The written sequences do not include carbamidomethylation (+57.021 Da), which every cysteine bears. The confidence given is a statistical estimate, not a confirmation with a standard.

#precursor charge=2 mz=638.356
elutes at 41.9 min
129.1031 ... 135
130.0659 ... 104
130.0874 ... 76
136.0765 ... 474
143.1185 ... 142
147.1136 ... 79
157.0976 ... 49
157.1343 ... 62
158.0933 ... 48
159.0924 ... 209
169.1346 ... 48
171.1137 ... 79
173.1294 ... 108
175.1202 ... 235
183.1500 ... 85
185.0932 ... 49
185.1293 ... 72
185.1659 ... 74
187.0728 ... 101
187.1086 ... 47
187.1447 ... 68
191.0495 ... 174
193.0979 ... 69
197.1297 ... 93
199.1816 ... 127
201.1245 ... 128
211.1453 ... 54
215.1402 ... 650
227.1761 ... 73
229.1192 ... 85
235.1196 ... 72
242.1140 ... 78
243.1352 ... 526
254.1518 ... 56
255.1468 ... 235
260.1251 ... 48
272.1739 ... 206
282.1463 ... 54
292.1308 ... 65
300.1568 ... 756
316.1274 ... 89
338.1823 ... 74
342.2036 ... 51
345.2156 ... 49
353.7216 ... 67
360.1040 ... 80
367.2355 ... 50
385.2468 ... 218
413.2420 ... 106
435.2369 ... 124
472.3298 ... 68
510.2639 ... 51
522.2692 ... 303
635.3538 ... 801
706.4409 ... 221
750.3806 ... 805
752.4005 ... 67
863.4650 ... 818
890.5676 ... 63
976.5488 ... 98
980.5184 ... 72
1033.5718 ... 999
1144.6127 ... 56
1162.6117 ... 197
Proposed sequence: LEGLLDLSYPR - 0.99
Modifications: none
Molecular formula: C58H94N14O18
Calculated monoisotopic mass: 1274.6871 Da
Protein match: CKLF-like MARVEL transmembrane domain-containing protein 7 (CMTM7, Q96FZ5)
Residues: 32-42
Organism: Homo sapiens
Precursor neutral mass: 1274.697 Da
Specificity: one end was not made by the enzyme
Order not fixed by the main ion series: none
Identified fragments: 175.1202 y1, 272.1739 y2, 435.2369 y3, 522.2692 y4, 635.3538 y5, 750.3806 y6, 863.4650 y7, 976.5488 y8, 1033.5718 y9, 1162.6117 y10, 243.1352 b2, 300.1568 b3, 413.2420 b4, 158.0933 y1-NH3, 255.1468 y2-NH3, 1144.6127 y10-H2O, 282.1463 b3-H2O, 215.1402 a2, 385.2468 a4, 143.1185 internal GL-CO, 171.1137 internal GL, 173.1294 internal LS-CO, 187.0728 internal EG, 199.1816 internal LL-CO, 201.1245 internal LS, 227.1761 internal LL, 229.1192 internal LD, 342.2036 internal LLD, 136.0765 Y immonium

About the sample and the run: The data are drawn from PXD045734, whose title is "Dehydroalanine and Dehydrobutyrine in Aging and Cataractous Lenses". The specimen is from Homo sapiens. The digesting enzyme was trypsin. Tandem mass spectra were obtained on Q Exactive by means of HCD fragmentation.